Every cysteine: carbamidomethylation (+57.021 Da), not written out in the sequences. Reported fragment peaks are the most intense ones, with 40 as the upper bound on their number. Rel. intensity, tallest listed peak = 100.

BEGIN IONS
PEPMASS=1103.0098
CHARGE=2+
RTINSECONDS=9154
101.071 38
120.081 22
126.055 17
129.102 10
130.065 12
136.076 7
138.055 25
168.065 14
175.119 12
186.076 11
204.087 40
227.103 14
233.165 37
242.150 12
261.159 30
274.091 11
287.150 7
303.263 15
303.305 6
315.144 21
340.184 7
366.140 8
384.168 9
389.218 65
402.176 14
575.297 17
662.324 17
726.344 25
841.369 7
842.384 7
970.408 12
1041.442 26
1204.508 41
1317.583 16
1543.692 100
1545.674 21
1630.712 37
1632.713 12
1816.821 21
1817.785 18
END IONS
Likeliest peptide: FIQWSPEIYAEDTGEYTR 0.99
Molecular formula: C101H141N23O33
Monoisotopic mass: 2204.0062 Da
Precursor error: -0.5 ppm
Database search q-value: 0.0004
Protein: Oxidation resistance protein 1 (OXR1, Q8N573)
Organism: Homo sapiens
Neutral mass: 2204.005 Da
Termini: one end was not made by the enzyme
Order taken from the database: F1-I2, P6-E7, T13-T17
Ions assigned: {"1543.692": "y13", "389.218": "b3", "1204.508": "y10", "101.071": "imm Q", "1630.712": "y14", "233.165": "a2", "261.159": "b2", "1041.442": "y9", "726.344": "y6", "120.081": "imm F", "315.144": "internal QW", "1816.821": "y15", "575.297": "b4", "662.324": "b5", "1317.583": "y11", "402.176": "internal QWS", "227.103": "internal PE", "175.119": "y1", "970.408": "y8", "242.150": "internal IQ", "384.168": "internal QWS-H2O", "287.150": "internal QW-CO", "841.369": "y7", "340.184": "internal PEI", "136.076": "imm Y"}

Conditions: Source organism: Homo sapiens. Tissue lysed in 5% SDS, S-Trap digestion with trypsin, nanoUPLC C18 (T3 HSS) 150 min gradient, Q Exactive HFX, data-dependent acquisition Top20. The digestion used trypsin. Fragmented by HCD.